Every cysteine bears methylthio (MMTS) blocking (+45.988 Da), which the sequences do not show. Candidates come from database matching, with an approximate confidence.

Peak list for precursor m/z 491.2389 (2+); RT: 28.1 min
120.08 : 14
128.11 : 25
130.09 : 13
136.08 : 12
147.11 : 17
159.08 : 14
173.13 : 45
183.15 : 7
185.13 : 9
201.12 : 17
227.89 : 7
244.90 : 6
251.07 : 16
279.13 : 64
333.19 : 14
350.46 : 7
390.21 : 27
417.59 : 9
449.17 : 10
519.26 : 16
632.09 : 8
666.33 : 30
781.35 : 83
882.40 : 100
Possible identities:
#1 VTDFEGWK (confidence 0.99)
PTMs: none; Calculated mass: 980.4603 Da; Error: +3.0 ppm; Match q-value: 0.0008; Source protein: Galectin-3-binding protein (LGALS3BP, Q08380); Position in protein: 534-541; Organism: Homo sapiens; Neutral mass: 980.463 Da; Residues whose order the peaks leave open: none
What each peak is: 120.08 imm F; 130.09 y1-NH3; 147.11 y1; 173.13 a2; 201.12 b2; 333.19 y2; 390.21 y3; 519.26 y4; 666.33 y5; 781.35 y6; 882.40 y7

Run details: Derived from Homo sapiens. Sample details: material: amniotic fluid. Proteolytic enzyme: trypsin. Source instrument: Orbitrap Exploris 480.